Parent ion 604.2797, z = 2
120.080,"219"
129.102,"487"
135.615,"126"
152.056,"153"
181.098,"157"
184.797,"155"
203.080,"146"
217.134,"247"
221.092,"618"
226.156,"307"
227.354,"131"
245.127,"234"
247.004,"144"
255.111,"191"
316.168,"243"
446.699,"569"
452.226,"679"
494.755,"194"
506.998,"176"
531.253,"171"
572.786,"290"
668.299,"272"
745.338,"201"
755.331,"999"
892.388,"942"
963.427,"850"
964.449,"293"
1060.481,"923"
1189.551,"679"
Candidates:
* FPAHSTDNRY 0.99
Elemental formula: C53H74N16O17
Explained intensity: 57%
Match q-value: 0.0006
Source protein: Anaphase-promoting complex subunit 1 (ANAPC1, Q9H1A4)
Protein positions: 1592-1601
Taxon: Homo sapiens
Observed mass: 1206.545 Da
Stretches of unproven order: T6-D7, N8-Y10
Assigned peaks:
120.080,"219" = immonium F
129.102,"487" = none
135.615,"126" = none
152.056,"153" = none
181.098,"157" = none
184.797,"155" = none
203.080,"146" = none
217.134,"247" = a2
221.092,"618" = none
226.156,"307" = none
227.354,"131" = none
245.127,"234" = b2
247.004,"144" = none
255.111,"191" = none
316.168,"243" = b3
446.699,"569" = y7^2+
452.226,"679" = y3
494.755,"194" = none
506.998,"176" = none
531.253,"171" = none
572.786,"290" = none
668.299,"272" = y5
745.338,"201" = none
755.331,"999" = y6
892.388,"942" = y7
963.427,"850" = y8
964.449,"293" = none
1060.481,"923" = y9
1189.551,"679" = none

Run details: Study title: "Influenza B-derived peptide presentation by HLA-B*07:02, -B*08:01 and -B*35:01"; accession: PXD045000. The biological source of the sample is Homo sapiens. The sample: strain: C1R.B*35:01; material: B-lymphoblastoid cells; genotype: transfected with HLA-B*35:01; treatment: uninfected; extract: HLA class I peptides immunopurified with W6/32 antibody; fraction: pool 1. Keep in mind that nobody digested this sample with a protease before measuring it. Spectra were acquired on Q Exactive.